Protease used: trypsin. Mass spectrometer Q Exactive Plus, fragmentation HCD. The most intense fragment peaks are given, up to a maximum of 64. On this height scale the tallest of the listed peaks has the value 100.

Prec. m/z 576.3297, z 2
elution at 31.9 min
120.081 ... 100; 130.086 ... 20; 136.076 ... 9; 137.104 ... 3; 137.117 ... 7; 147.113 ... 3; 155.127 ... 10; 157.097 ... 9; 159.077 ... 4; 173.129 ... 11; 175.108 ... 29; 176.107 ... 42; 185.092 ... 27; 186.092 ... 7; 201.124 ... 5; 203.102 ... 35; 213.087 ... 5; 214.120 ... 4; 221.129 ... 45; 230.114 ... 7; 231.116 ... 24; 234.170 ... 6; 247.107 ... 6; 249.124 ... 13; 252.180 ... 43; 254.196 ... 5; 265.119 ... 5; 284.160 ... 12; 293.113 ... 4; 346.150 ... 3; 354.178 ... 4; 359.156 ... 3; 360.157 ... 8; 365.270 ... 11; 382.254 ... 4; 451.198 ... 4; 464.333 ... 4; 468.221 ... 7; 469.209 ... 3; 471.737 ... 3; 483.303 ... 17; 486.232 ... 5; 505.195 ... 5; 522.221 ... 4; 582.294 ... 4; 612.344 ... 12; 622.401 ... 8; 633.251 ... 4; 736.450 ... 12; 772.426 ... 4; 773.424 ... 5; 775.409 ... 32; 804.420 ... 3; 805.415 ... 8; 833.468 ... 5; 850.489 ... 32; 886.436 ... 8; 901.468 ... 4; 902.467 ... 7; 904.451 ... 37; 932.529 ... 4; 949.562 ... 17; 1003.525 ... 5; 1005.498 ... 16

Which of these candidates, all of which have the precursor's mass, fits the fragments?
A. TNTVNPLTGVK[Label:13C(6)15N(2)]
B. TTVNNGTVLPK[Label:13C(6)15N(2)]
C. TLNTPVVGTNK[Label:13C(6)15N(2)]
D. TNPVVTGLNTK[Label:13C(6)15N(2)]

(B)
b and y ions matched to peaks: 4 for A, 9 for B, 1 for C and 3 for D.

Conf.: 0.99
Peak annotations: y1+ 155.127, y2+ 252.180, y3+ 365.270, y4+ 464.333, y6+ 622.401, y7+ 736.450, y8+ 850.489, y9+ 949.562, b2+ 203.102, y1-H2O+ 137.117, y2-H2O+ 234.170, y8-NH3+ 833.468, y9-NH3+ 932.529, b2-H2O+ 185.092, b3-H2O+ 284.160, a2+ 175.108